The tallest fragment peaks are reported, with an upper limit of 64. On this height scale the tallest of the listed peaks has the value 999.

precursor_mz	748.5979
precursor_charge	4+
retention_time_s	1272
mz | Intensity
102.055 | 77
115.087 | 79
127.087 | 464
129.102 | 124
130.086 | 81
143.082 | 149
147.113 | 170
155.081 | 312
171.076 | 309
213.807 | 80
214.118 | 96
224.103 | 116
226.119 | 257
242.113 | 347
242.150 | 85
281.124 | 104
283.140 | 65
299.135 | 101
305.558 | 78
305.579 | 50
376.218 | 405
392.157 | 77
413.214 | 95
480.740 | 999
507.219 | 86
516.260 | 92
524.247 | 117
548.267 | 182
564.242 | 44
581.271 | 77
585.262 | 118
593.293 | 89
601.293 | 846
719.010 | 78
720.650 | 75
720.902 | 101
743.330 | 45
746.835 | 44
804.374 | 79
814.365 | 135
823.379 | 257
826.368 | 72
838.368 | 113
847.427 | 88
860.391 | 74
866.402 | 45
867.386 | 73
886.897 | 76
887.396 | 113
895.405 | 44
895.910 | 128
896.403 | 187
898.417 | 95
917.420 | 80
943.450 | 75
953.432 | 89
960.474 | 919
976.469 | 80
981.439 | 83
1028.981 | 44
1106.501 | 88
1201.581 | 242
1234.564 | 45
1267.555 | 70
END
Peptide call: GPSGPQGP(+15.99)SGPP(+15.99)GP(+15.99)KGNSGEP(+15.99)GAP(+15.99)GNKGDTGAK
Probability: 25%
Close rivals: GPSGPQGPSGP(+15.99)P(+15.99)GP(+15.99)KGNSGEP(+15.99)GAP(+15.99)GNKGDTGAK (prob. 10%); anything else (prob. 65%)
The fragments leave the site open.
Neutral mass: 2990.362 Da
Annotation (best match):
147.113	y1
376.218	y4
548.267	y6
847.427	y9
960.474	y10
480.740	y10++
516.260	y11++
1201.581	y13
601.293	y13++
823.379	y18++
1028.981	y22++
804.374	y26+++
1234.564	y27++
898.417	y29+++
917.420	y30+++
155.081	b2
242.113	b3
299.135	b4
524.247	b6
581.271	b7
838.368	b10
129.102	y1-H2O
130.086	y1-NH3
943.450	y10-NH3
814.365	y18-H2O++
224.103	b3-H2O
281.124	b4-H2O
507.219	b6-NH3
564.242	b7-NH3
886.897	b20-H2O++
127.087	a2
214.118	a3
143.082	int GP(+15.99)-CO
171.076	int GP(+15.99)
226.119	int PQ
242.150	int P(+15.99)K
283.140	int GPQ
413.214	int P(+15.99)KGN
585.262	int P(+15.99)GNKGD
102.055	immonium E
887.396	b20-H2O++ 13C

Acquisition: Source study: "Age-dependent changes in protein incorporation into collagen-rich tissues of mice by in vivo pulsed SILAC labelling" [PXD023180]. Species of origin: Mus musculus. Conditions of this sample: treatment: pulsed SILAC heavy lysine diet. Digestion enzyme: trypsin. Fragmented using HCD.